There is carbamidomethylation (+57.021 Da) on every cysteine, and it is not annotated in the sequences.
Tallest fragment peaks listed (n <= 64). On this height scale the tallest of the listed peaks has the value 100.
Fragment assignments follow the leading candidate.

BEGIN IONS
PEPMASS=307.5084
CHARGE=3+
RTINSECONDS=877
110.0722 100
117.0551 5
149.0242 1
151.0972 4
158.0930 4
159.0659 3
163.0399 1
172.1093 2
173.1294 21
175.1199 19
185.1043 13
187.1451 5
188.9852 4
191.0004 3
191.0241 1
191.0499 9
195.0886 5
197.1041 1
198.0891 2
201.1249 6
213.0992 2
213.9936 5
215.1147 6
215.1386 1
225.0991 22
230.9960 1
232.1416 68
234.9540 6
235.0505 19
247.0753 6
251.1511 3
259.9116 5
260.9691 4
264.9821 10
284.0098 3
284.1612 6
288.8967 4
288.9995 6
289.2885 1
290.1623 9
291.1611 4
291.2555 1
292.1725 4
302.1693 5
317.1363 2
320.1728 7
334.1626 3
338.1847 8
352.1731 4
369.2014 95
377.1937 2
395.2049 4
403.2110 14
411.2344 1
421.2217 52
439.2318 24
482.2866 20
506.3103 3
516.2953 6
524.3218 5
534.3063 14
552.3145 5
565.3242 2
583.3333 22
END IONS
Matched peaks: 175.1199 (y1), 232.1416 (y2), 369.2014 (y3), 185.1043 (y3^2+), 482.2866 (y4), 583.3333 (y5), 292.1725 (y5^2+), 225.0991 (b2), 338.1847 (b3), 439.2318 (b4), 552.3145 (b5), 158.0930 (y1-NH3), 215.1147 (y2-NH3), 352.1731 (y3-NH3), 565.3242 (y5-H2O), 320.1728 (b3-H2O), 421.2217 (b4-H2O), 534.3063 (b5-H2O), 197.1041 (a2), 411.2344 (a4), 524.3218 (a5), 173.1294 (int. SL-CO), 187.1451 (int. LT-CO), 195.0886 (int. HG), 201.1249 (int. SL), 215.1386 (int. LT), 251.1511 (int. IH), 110.0722 (H immonium)
First choice: HSLTIHGR (confidence 0.99)
Monoisotopic mass: 919.4988 Da | Mass error: +5.0 ppm | Share of listed intensity explained: 76% | Bonds covered: 6 of 7 | Source protein: Zinc finger protein 311 (ZNF311, Q5JNZ3) | Position in protein: 372-379 | Species: Homo sapiens | Order not fixed by the main ion series: H1-S2

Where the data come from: The sample under study is from Homo sapiens. Cleavage enzyme: trypsin. The spectra were recorded with HCD fragmentation.